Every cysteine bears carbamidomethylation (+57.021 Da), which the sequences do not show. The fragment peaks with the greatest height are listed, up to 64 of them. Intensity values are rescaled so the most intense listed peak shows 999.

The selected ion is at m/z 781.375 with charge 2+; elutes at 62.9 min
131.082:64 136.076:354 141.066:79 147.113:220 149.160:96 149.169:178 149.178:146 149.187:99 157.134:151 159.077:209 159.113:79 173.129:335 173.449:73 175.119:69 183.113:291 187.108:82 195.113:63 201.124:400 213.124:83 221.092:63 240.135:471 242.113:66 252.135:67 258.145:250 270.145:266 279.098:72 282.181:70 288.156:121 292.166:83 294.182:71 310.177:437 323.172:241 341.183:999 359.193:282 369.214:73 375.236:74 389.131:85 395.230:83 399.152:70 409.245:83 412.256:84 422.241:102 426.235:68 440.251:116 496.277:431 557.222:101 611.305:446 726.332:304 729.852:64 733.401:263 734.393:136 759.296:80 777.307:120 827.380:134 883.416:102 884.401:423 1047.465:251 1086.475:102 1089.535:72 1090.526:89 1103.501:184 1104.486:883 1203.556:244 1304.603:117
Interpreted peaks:
a2: 131.082
imm Y: 136.076
b2-H2O: 141.066
y1: 147.113
b2: 159.077
SV-CO internal: 159.113
VT-CO internal: 173.129
VT-H2O internal: 183.113
SV internal: 187.108
VT internal: 201.124
GY internal: 221.092
b3-H2O: 240.135
b3: 258.145
SVT-H2O internal: 270.145
SVT internal: 288.156
y2-H2O: 292.166
y2: 310.177
b4-H2O: 341.183
b4: 359.193
GTN(+0.98)D internal: 389.131
y3: 409.245
b5-H2O: 440.251
y4: 496.277
y5: 611.305
y6: 726.332
y7: 827.380
y8: 884.401
y9: 1047.465
y10-H2O: 1086.475
y10: 1104.486
y11: 1203.556
y12: 1304.603
ID: ASVTVGYGTN(+0.98)DSVYK (confident)
Modifications: deamidation on N10
Calculated monoisotopic mass: 1560.7308 Da
Intensity explained: 72%
Bonds covered: 13 of 14
Protein: Outer membrane insertion signal domain protein (HMPREF0397_0690, D5RBV5)
Location: 24-38
Protein's organism: Fusobacterium nucleatum
Neutral mass: 1560.735 Da
Residues whose order the peaks leave open: A1-S2

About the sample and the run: The sample analysed here came from Fusobacterium nucleatum subsp. nucleatum ATCC 23726. The peptides come from proteins digested with trypsin. Instrument: Orbitrap Fusion; fragmentation: HCD.